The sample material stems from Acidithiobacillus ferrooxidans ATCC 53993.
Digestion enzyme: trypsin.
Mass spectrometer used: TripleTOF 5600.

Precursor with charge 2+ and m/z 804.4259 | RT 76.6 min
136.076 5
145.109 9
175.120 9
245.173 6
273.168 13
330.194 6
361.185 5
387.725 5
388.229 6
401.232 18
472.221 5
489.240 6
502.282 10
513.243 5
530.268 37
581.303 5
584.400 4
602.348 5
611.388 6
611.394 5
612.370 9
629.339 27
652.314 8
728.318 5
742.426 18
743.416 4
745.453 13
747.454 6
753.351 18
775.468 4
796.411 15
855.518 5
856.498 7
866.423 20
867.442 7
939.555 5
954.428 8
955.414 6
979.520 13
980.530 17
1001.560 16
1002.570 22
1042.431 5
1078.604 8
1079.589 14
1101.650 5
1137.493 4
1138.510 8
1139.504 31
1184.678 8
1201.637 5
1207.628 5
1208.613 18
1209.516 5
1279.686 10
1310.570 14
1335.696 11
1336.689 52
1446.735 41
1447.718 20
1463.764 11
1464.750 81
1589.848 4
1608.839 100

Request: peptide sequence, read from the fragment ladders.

The 2+ precursor ion, m/z 804.4259, has neutral mass 1606.837 Da.

Series: y; read from: C-terminus; start: water plus a proton (19.018):
y1 175.120: +156.102 = R
y 361.185: +186.065 = possibly W, or A + D, or E + G (order not shown)
y 489.240: +128.055 = Q
y 652.314: +163.074 = Y
y 753.351: +101.037 = T
y 866.423: +113.072 = L/I
y 979.520: +113.097 = L/I
y 1078.604: +99.084 = V
y 1207.628: +129.024 = E
y 1335.696: +128.068 = possibly Q, or A + G (order not shown)
Last y ion to whole peptide (MH+): 272.15 = Q with the terminal +144.10

b series read N-terminus first; origin at a proton (1.007):
b1 273.168: +272.161 = Q with the terminal +144.10
b2 330.194: +57.026 = G
b3 401.232: +71.038 = A
b4 530.268: +129.036 = E
b5 629.339: +99.071 = V
b6 742.426: +113.087 = L/I
b7 855.518: +113.092 = L/I

So far the sequence reads [+144.1021]-QGAEVLLTYQ[186.065 Da]R, with masses in place of the unread parts. L = Leu or Ile.

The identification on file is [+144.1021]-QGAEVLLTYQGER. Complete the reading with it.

- GE: calculated 186.064, observed 186.065
Peptide mass: 1606.844 Da (calculated).

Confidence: 0.99
Peak assignments: Imm-Y at 136.076; intact tag at 145.109; y1 at 175.120; a1 at 245.173; b1 at 273.168; b2 at 330.194; y3 at 361.185; b3 at 401.232; y4-NH3 at 472.221; y4 at 489.240; b4-NH3 at 513.243; b4 at 530.268; b5 at 629.339; y5 at 652.314; b6 at 742.426; y6 at 753.351; b7 at 855.518; y7 at 866.423; y8 at 979.520; y9 at 1078.604; y10 at 1207.628; y12 at 1335.696